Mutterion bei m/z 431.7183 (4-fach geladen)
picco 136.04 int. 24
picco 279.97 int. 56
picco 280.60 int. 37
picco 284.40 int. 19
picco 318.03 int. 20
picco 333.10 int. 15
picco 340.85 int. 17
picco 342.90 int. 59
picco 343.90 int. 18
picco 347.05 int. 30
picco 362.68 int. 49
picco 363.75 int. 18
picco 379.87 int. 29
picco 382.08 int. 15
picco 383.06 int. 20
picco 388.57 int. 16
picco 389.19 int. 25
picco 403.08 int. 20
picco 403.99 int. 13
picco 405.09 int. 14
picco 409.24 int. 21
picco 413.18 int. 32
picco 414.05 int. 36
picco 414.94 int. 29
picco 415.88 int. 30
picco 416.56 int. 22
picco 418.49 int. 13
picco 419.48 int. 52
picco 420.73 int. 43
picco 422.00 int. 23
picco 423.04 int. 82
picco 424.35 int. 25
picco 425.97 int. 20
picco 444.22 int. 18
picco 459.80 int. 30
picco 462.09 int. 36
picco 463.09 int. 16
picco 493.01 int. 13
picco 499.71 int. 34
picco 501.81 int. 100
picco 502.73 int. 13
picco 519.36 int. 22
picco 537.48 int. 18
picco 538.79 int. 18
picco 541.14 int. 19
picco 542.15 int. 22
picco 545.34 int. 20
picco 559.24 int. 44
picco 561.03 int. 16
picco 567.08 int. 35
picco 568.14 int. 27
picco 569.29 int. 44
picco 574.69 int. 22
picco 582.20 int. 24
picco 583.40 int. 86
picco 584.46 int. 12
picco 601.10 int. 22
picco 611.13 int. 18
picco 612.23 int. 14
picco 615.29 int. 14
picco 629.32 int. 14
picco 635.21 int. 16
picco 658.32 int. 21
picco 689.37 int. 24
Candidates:
* LNYKPQEEYPDLSK (confidence 99%)
Theoretical neutral mass: 1722.8465 Da; Error: -1.4 ppm; Intensity explained: 21%; Backbone bonds with an ion: 5 of 13; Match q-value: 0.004; Observed mass: 1722.844 Da; Residues whose order the peaks leave open: L1-N2, Y3-E8, L12-K14
Fragment matches: 136.04 [imm Y], 347.05 [y3], 462.09 [y4], 499.71 [y12^3], 501.81 [b8^2], 559.24 [y5], 583.40 [b9^2], 689.37 [b11^2]

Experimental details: enzyme=trypsin. Fragmentation by CID. Fragment tolerance: 0.5 m/z.